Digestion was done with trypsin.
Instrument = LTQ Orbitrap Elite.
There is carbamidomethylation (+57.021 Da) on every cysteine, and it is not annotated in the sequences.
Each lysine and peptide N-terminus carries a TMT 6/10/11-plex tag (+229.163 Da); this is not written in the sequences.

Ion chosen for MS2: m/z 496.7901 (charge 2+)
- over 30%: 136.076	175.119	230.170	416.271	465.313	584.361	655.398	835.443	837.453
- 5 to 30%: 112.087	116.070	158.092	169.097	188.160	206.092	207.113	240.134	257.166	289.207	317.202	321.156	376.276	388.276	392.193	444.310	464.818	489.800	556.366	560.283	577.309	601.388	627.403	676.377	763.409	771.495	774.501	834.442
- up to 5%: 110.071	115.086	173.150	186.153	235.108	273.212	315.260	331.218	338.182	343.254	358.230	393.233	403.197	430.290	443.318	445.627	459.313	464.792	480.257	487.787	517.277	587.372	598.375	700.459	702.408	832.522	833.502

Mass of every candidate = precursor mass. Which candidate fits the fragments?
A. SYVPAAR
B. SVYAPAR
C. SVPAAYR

C fits best. Matched b and y ion counts: 5 for A, 5 for B and 9 for C.

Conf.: confident, 99%
Identified fragments: 112.087 -> Imm-R-17 | 136.076 -> Imm-Y | 158.092 -> y1-17 | 169.097 -> int(PA) | 175.119 -> y1 | 207.113 -> int(AY-28) | 230.170 -> tag ion | 235.108 -> int(AY) | 240.134 -> int(PAA) | 289.207 -> a1 | 317.202 -> b1 | 321.156 -> y2-17 | 338.182 -> y2 | 388.276 -> a2 | 392.193 -> y3-17 | 403.197 -> int(PAAY) | 416.271 -> b2 | 480.257 -> y4 | 487.787 -> prec-18^2 | 556.366 -> a4 | 560.283 -> y5-17 | 577.309 -> y5 | 584.361 -> b4 | 627.403 -> a5 | 655.398 -> b5 | 676.377 -> y6